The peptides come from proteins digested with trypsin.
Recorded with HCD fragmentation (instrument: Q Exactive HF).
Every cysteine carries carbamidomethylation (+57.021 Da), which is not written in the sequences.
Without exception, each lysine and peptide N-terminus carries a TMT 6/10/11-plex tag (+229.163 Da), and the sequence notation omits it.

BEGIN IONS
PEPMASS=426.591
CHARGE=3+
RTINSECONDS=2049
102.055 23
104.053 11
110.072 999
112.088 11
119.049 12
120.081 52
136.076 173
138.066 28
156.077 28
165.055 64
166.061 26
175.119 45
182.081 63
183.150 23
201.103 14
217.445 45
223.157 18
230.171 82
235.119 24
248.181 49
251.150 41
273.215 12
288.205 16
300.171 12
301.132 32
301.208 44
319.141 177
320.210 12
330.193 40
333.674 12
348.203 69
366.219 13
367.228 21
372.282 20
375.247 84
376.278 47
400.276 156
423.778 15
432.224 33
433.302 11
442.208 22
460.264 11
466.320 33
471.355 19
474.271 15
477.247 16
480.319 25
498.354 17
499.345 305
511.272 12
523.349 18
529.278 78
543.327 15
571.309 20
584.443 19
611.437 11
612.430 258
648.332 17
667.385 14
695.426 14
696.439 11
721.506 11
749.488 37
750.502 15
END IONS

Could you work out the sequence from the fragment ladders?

With m/z 426.591 and charge 3+, the precursor has a neutral mass of 1276.751 Da.

Reading the y ions from the C-terminus, with water plus a proton (19.018) as the start:
y1 182.081: +163.063 = Y
y2 319.141: +137.060 = H
y3 432.224: +113.083 = L/I
y4 529.278: +97.054 = P
What is left from the last y ion to MH+: 748.48 = a gap of unknown composition

b ladder (N-terminus first), start = proton (1.007):
b1 301.208: +300.201 = A with the terminal +229.16
b2 400.276: +99.068 = V
b3 499.345: +99.069 = V
b4 612.430: +113.085 = L/I
b5 749.488: +137.058 = H

Peptide matched to the spectrum: AVVLHPLHY, computed mass 1276.749 Da. The steps do not tell L from I, so the letters chosen there are not shown by the ladders.

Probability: 0.99
Ion assignments: 182.081: y1, 319.141: y2, 432.224: y3, 529.278: y4, 333.674: y5^2, 301.208: b1, 400.276: b2, 499.345: b3, 612.430: b4, 749.488: b5, 375.247: b5^2, 423.778: b6^2, 480.319: b7^2, 301.132: y2-H2O, 273.215: a1, 372.282: a2, 471.355: a3, 223.157: internal LH-CO, 235.119: internal HP, 251.150: internal LH, 348.203: internal LHP, 110.072: imm(H), 136.076: imm(Y), 230.171: intact tag